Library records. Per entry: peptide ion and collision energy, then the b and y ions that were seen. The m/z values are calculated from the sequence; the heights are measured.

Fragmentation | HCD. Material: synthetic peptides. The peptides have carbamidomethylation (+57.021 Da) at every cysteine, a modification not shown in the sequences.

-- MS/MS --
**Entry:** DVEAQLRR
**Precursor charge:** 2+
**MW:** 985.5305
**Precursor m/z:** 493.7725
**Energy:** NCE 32
436.259(100) <y7^2>
322.204(34) <y5^2>
175.119(27) <y1>
215.103(22) <b2>
386.725(13) <y6^2>
812.426(11) <b7>
344.145(10) <b3>
643.400(6) <y5>
772.442(5) <y6>
415.182(4) <b4>
572.363(3) <y4>
444.304(2) <y3>
331.220(2) <y2>
543.241(2) <b5>
286.685(1) <y4^2>
656.325(1) <b6>

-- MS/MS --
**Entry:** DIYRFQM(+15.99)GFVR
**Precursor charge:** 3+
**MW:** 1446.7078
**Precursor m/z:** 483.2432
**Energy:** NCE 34
610.306(100) <y9^2>
175.119(28) <y1>
478.277(21) <y4>
229.118(13) <b2>
528.774(13) <y8^2>
274.187(6) <y2>
625.313(6) <y5>
421.256(4) <y3>
548.283(4) <b4>
823.410(3) <b6>
695.351(2) <b5>
900.440(2) <y7>
666.848(1) <y10^2>
753.371(1) <y6>
313.160(1) <y5^2>
412.208(1) <b6^2>

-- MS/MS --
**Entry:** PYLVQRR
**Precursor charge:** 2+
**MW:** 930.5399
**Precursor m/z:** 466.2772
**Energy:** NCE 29
175.119(100) <y1>
261.123(87) <b2>
417.751(37) <y6^2>
374.207(37) <b3>
671.431(31) <y5>
757.436(27) <b6>
558.347(24) <y4>
336.219(22) <y5^2>
834.494(22) <y6>
459.279(18) <y3>
473.276(4) <b4>
331.220(3) <y2>
279.677(2) <y4^2>

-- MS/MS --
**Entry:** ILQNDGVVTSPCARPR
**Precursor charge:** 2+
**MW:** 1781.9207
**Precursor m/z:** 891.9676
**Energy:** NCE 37
600.319(100) <y11^2>
1043.542(26) <y9>
272.172(25) <y2>
756.393(14) <y6>
944.473(13) <y8>
1027.542(13) <b10>
778.884(13) <y14^2>
227.175(10) <b2>
175.119(10) <y1>
843.425(9) <y7>
522.274(8) <y9^2>
835.426(8) <y15^2>
355.234(6) <b3>
1199.631(6) <y11>
714.854(6) <y13^2>
499.310(6) <y4>

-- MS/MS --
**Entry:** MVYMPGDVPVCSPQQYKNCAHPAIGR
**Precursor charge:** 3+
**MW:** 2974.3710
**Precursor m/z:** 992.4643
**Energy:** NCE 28
1226.086(100) <y22^2>
394.180(77) <b3>
1042.002(76) <y18^2>
231.116(43) <b2>
993.475(42) <y17^2>
513.314(21) <y5>
1091.536(18) <y19^2>
1177.560(10) <y21^2>
1291.607(8) <y23^2>
943.941(7) <y16^2>
1149.049(6) <y20^2>
232.140(6) <y2>
820.410(5) <y14^2>
1373.138(5) <y24^2>
525.220(5) <b4>
650.373(4) <y6>
1123.579(4) <y10>
893.390(4) <b8>
1639.812(3) <y14>
995.484(3) <y9>
175.119(2) <y1>
1286.642(2) <y11>
345.224(2) <y3>
881.441(2) <y8>
721.410(2) <y7>
794.321(2) <b7>

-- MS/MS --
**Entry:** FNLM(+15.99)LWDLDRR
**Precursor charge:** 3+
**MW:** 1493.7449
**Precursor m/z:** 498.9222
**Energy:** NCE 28
617.324(100) <y9^2>
674.346(68) <y10^2>
674.358(68) <y5>
262.119(55) <b2>
487.264(52) <y7^2>
560.782(48) <y8^2>
331.220(26) <y2>
430.722(22) <y6^2>
280.169(20) <y4^2>
166.114(14) <y2^2>
175.119(6) <y1>
337.683(5) <y5^2>
375.203(5) <b3>
559.331(4) <y4>
522.238(2) <b4>
635.322(1) <b5>
446.247(1) <y3>
223.627(1) <y3^2>
860.437(1) <y6>
973.521(1) <y7>
936.428(1) <b7>

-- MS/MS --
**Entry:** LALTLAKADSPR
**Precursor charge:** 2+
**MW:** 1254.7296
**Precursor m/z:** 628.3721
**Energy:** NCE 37
744.400(100) <y7>
359.204(80) <y3>
185.128(68) <b2>
958.532(64) <y9>
673.363(60) <y6>
857.484(55) <y8>
545.268(53) <y5>
1071.616(20) <y10>
399.260(20) <b4>
479.769(18) <y9^2>
175.119(17) <y1>
298.213(16) <b3>
474.231(15) <y4>
536.311(14) <y10^2>
272.172(14) <y2>
429.246(11) <y8^2>
372.704(9) <y7^2>
571.830(9) <y11^2>
337.185(8) <y6^2>
1142.653(5) <y11>
512.344(1) <b5>
782.513(1) <b8>
583.381(1) <b6>

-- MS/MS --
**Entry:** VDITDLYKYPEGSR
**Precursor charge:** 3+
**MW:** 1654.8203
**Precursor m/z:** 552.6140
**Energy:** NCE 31
778.883(100) <y13^2>
664.828(84) <y11^2>
721.370(81) <y12^2>
545.268(80) <y5>
708.331(68) <y6>
836.426(39) <y7>
215.103(34) <b2>
614.304(34) <y10^2>
999.489(29) <y8>
556.790(16) <y9^2>
319.172(15) <y3>
273.138(13) <y5^2>
500.248(11) <y8^2>
448.215(8) <y4>
418.717(8) <y7^2>
1112.573(6) <y9>
328.187(5) <b3>
1227.600(5) <y10>
1328.648(4) <y11>
175.119(3) <y1>
544.261(3) <b5>
429.234(3) <b4>
354.669(2) <y6^2>
820.409(2) <b7>
657.345(2) <b6>
1111.567(2) <b9>
262.151(1) <y2>

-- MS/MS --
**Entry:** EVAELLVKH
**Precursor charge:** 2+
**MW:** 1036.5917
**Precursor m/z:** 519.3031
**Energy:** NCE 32
156.077(100) <y1>
809.488(72) <y7>
609.408(44) <y5>
284.172(39) <y2>
496.324(37) <y4>
229.118(30) <b2>
383.240(29) <y3>
405.248(27) <y7^2>
738.451(22) <y6>
300.155(10) <b3>
429.198(9) <b4>
305.208(8) <y5^2>
454.782(6) <y8^2>
542.282(5) <b5>
369.729(5) <y6^2>
655.366(4) <b6>
908.556(2) <y8>
754.435(2) <b7>